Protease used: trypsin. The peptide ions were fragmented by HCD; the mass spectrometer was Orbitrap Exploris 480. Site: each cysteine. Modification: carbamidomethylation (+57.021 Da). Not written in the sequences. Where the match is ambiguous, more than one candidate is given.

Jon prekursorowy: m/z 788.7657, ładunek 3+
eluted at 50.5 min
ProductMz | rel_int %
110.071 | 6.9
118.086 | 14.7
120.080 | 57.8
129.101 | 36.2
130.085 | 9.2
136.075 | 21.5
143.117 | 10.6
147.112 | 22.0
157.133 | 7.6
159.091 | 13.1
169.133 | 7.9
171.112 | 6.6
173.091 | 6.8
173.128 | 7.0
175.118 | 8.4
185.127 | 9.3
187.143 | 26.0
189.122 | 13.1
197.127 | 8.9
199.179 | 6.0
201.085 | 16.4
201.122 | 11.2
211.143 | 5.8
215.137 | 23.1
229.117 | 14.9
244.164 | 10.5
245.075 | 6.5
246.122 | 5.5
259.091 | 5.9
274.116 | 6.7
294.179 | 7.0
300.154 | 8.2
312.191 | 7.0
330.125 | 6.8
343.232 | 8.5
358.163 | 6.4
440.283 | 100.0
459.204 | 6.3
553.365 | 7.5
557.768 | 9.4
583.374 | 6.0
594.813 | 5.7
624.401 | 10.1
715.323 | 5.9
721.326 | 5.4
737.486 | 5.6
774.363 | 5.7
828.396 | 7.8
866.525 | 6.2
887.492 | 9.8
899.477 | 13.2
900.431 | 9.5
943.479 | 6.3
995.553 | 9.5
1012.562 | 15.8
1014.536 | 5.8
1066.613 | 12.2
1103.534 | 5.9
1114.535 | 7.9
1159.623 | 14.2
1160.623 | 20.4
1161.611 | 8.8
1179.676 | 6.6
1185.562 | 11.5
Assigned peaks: y1 at 147.112 | y3 at 343.232 | y4 at 440.283 | y5 at 553.365 | y6 at 624.401 | y7 at 737.486 | y8 at 866.525 | y9 at 995.553 | y10 at 1066.613 | y11 at 1179.676 | b2 at 215.137 | b4 at 459.204 | b7 at 715.323 | b8 at 828.396 | b11 at 1114.535 | b12 at 1185.562 | y1-18 at 129.101 | y1-17 at 130.085 | b2-18 at 197.127 | a2 at 187.143 | int PPV at 294.179 | int AEE at 330.125
Top candidate: TLDEAGQLTNAAIAEELALPPVK
Confidence in the match: good, 90%
Theoretical neutral mass: 2363.2584 Da; Matched intensity: 44%; Bond coverage: 15 of 22; Measured neutral mass: 2363.275 Da; Order not shown by the fragments: T1-L2, D3-E4, A5-Q7, T9-A11, P21-V22